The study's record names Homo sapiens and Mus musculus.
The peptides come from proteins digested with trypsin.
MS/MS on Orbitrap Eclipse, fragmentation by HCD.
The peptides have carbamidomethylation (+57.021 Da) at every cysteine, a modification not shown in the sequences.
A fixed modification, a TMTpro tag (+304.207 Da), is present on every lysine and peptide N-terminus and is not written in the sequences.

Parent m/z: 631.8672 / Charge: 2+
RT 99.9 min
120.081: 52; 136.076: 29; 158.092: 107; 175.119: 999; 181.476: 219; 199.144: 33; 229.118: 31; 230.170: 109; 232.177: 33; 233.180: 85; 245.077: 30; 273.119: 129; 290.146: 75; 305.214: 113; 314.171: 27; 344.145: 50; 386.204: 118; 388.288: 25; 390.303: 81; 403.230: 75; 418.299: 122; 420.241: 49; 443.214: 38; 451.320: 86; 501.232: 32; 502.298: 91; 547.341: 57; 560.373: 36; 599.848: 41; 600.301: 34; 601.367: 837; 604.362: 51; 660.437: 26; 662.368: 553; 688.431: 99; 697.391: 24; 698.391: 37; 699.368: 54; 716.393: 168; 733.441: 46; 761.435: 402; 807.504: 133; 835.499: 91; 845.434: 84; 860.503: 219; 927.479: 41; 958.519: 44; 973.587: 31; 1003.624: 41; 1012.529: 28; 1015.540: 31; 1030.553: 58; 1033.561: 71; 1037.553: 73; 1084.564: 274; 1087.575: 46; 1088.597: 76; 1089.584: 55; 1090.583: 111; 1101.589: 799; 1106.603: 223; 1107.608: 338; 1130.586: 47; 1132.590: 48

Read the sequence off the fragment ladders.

Precursor (2+) at m/z 631.8672: neutral mass 1261.720 Da.

Stepping through the y ions from the C-terminus, beginning from water plus a proton (19.018):
y1 175.119: +156.101 = R
y2 290.146: +115.027 = D
y3 403.230: +113.084 = L/I
y4 502.298: +99.068 = V
y5 601.367: +99.069 = V
y6 716.393: +115.026 = D
y7 845.434: +129.041 = E
The gap from the last y ion to the whole peptide (MH+) is 417.29, which corresponds to L/I with the terminal +304.21

b fragments, read from the N-terminus, starting with one proton (1.007):
b1 418.299: +417.292 = L/I with the terminal +304.21
b2 547.341: +129.042 = E
b3 662.368: +115.027 = D
b4 761.435: +99.067 = V
b5 860.503: +99.068 = V
b6 973.587: +113.084 = L/I
From the last b ion up to MH+ less water: 271.13 = a gap that fits D + R (order open)

The assignment is LEDVVIDR, and calculation gives its mass as 1261.720 Da. The steps do not tell L from I, so the letters chosen there are not shown by the ladders.

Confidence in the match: very high, 99%
What each peak is: 175.119 is y1 | 290.146 is y2 | 403.230 is y3 | 502.298 is y4 | 601.367 is y5 | 716.393 is y6 | 845.434 is y7 | 418.299 is b1 | 547.341 is b2 | 662.368 is b3 | 761.435 is b4 | 860.503 is b5 | 973.587 is b6 | 158.092 is y1-NH3 | 273.119 is y2-NH3 | 386.204 is y3-NH3 | 699.368 is y6-NH3 | 390.303 is a1 | 733.441 is a4 | 199.144 is internal VV | 229.118 is internal ID | 245.077 is internal ED | 314.171 is internal DVV | 344.145 is internal EDV | 443.214 is internal EDVV | 305.214 is tag ion